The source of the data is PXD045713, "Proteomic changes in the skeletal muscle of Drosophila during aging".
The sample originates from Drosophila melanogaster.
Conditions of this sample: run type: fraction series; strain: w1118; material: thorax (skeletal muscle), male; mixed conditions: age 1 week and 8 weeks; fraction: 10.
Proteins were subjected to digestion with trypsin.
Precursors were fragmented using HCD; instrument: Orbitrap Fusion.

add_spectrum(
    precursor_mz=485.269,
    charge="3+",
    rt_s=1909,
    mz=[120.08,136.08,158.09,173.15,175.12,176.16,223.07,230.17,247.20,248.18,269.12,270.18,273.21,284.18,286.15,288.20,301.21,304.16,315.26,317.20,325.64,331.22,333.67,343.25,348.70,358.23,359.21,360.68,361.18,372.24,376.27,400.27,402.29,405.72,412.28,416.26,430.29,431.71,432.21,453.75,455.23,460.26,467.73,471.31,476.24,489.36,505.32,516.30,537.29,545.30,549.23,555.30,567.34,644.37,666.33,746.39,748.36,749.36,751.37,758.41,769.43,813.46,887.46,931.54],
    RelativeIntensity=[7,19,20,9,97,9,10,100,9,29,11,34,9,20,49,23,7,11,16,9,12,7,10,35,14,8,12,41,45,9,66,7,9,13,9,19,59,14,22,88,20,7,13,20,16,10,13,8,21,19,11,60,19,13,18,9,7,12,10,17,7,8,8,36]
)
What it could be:
1. (+229.16)-LSHENVELQR	99%
Modified residues: a TMT 6/10/11-plex tag on the N-terminus
Formula: C59[13C]4H105N18[15N]O20
Source protein: RE72291p (GM130, Q8IGK8)
Residues: 542-551
Precursor neutral mass: 1452.785 Da
Order not fixed by the main ion series: L8-Q9
Fragment assignments:
mz,ion
158.09,y1-NH3
175.12,y1
230.17,whole tag
284.18,b3^2+
286.15,y2-NH3
315.26,a1
343.25,b1
348.70,b4^2+
402.29,a2
405.72,b5^2+
412.28,b2-H2O
416.26,y3
430.29,b2
545.30,y4
567.34,b3
644.37,y5
758.41,y6
887.46,y7